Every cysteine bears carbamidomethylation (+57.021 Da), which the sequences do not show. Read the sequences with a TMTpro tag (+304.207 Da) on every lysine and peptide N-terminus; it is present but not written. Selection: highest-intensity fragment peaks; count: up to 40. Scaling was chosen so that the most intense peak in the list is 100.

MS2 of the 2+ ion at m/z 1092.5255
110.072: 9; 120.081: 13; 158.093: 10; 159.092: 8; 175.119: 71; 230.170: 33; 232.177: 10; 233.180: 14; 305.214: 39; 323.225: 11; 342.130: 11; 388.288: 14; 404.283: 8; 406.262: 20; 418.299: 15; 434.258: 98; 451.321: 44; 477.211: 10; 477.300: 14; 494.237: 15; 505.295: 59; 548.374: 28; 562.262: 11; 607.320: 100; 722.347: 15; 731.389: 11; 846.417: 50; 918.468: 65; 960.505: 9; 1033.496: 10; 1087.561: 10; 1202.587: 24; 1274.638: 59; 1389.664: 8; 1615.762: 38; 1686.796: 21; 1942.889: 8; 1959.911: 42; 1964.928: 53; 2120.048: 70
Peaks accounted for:
175.119	y1 +R
494.237	y4 +FGD
607.320	y5 +I
722.347	y6 +D
434.258	b1 +E
505.295	b2 +A
731.389	b4 +PE
846.417	b5 +D
1087.561	b7 +IQ
1202.587	b8 +D
158.093	y1-NH3
477.211	y4-NH3
918.468	y8-CH4SO
1033.496	y9-CH4SO
1274.638	y11-CH4SO
1389.664	y12-CH4SO
1615.762	y14-CH4SO
1686.796	y15-CH4SO
406.262	a1
477.300	a2
342.130	internal PED
120.081	imm. F
305.214	intact tag
Hits: {"EAPEDIQDLM(+15.99)DIFGDR": "99%"}
Precursor mass error: -0.6 ppm
Cleavages seen: 10 of 15
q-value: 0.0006
Species: Homo sapiens

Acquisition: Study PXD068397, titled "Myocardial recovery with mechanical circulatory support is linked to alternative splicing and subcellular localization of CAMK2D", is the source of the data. The sample originates from Homo sapiens. The proteins underwent trypsin digestion. What were the spectra measured on? Q Exactive HF-X. The software merged each recognised isotope cluster into one peak at charge 1.